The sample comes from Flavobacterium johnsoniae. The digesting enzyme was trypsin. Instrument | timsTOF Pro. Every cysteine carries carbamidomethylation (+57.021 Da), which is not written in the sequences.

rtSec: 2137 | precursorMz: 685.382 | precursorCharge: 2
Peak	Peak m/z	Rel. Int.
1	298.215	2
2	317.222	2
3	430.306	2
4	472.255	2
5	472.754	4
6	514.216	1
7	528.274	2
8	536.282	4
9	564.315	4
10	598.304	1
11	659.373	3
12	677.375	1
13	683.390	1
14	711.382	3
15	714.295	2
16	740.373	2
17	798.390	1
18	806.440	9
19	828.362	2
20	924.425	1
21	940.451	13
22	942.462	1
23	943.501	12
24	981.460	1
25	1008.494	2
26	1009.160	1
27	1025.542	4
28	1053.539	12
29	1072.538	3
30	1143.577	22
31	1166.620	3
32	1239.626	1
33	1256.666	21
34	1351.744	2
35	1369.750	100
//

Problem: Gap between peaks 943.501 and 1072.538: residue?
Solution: Observed 129.037, residue mass 129.043, matched to glutamate (E).

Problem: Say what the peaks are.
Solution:
m/z 1369.750: precursor
m/z 1143.577: y(10)
m/z 1256.666: y(11)
m/z 940.451: b(8)
m/z 943.501: y(8)
m/z 1053.539: b(9)
m/z 806.440: y(7)
m/z 564.315: b(5)
m/z 1025.542: a(9)
m/z 1072.538: y(9)
m/z 711.382: b(6)
m/z 1166.620: b(10)
m/z 659.373: y(6)
m/z 317.222: y(3)
m/z 298.215: b(3)
m/z 472.255: y(8)++
m/z 430.306: y(4)
m/z 1239.626: y(11)-NH3
m/z 683.390: a(6)

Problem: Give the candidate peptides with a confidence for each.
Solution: ILAEHFNDLIGK - 99%

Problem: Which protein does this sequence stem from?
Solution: N-acetylneuraminate synthase (SAMN05444388_103296, A0A1M5L1U9), residues 317 to 328.

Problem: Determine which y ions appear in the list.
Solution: y3, y4, y6, y7, y8, y9, y10 and y11.

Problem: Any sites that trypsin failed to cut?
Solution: None were missed.